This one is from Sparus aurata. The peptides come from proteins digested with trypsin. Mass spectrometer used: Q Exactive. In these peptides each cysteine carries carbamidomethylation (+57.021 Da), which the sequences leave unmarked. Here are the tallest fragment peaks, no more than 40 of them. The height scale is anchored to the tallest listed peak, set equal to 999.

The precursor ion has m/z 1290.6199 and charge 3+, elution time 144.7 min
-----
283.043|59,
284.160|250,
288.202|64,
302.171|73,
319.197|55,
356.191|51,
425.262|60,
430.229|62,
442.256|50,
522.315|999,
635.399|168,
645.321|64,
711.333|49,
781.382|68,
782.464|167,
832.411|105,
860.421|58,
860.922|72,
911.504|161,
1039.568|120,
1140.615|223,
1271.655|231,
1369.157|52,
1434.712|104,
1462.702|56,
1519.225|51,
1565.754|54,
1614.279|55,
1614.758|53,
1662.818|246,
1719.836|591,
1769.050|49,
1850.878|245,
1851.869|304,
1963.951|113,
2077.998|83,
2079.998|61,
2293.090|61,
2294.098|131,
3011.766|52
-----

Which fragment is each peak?
288.202 is y2 +LR, 425.262 is y3 +H, 522.315 is y4 +P, 635.399 is y5 +L, 782.464 is y6 +F, 911.504 is y7 +E, 1039.568 is y8 +Q, 1140.615 is y9 +T, 1271.655 is y10 +M, 1434.712 is y11 +Y, 1565.754 is y12 +M, 1662.818 is y13 +P, 1719.836 is y14 +G, 860.421 is y14^2+, 1850.878 is y15 +M, 1963.951 is y16 +L, 2077.998 is y17 +N, 2293.090 is y19 +NT, 1462.702 is y25^2+, 430.229 is int. TTLN, 860.922 is y14^2+ 13C, 1851.869 is y15 13C, 2294.098 is y19 13C

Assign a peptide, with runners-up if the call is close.
STVQKTTAEGMQTTLNTNLMGPMYMTQEFLPHLR
Chance of being right: 90%

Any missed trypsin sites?
1 found, after K5.

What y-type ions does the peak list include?
y2, y3, y4, y5, y6, y7, y8, y9, y10, y11, y12, y13, y14, y15, y16, y17, y19 and y25.